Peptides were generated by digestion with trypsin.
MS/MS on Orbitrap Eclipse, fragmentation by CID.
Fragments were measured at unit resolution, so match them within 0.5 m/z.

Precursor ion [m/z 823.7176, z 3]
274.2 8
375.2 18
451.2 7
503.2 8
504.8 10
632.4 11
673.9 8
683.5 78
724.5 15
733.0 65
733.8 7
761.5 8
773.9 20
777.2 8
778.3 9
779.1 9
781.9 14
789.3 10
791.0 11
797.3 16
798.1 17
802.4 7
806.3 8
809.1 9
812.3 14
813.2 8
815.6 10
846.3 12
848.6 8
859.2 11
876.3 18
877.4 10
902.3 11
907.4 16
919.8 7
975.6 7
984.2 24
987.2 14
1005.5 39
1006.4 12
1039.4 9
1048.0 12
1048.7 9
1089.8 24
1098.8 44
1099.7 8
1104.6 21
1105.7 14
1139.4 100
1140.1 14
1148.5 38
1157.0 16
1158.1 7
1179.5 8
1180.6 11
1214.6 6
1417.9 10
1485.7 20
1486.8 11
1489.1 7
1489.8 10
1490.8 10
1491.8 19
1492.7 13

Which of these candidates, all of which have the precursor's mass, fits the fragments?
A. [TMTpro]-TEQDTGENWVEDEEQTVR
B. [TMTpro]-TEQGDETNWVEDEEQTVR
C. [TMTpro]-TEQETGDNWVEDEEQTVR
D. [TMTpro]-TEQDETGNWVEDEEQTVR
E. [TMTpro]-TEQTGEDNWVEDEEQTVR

It's D: [TMTpro]-TEQDETGNWVEDEEQTVR. Matching the b and y ions to the spectrum gives 11 for A, 9 for B, 10 for C, 13 for D and 9 for E.

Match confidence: 99%
Peak annotations: 274.2 [y2], 375.2 [y3], 632.4 [y5], 683.5 [b9^2+], 733.0 [b10^2+], 761.5 [y6], 778.3 [b4], 781.9 [y13^2+], 797.3 [b11^2+], 876.3 [y7], 877.4 [y7 iso1], 907.4 [b5], 919.8 [b13^2+], 984.2 [b14^2+], 1005.5 [y8], 1006.4 [y8 iso1], 1048.0 [b15^2+], 1098.8 [b16^2+], 1104.6 [y9], 1105.7 [y9 iso1], 1139.4 [b17-H2O^2+], 1148.5 [b17^2+], 1179.5 [b8]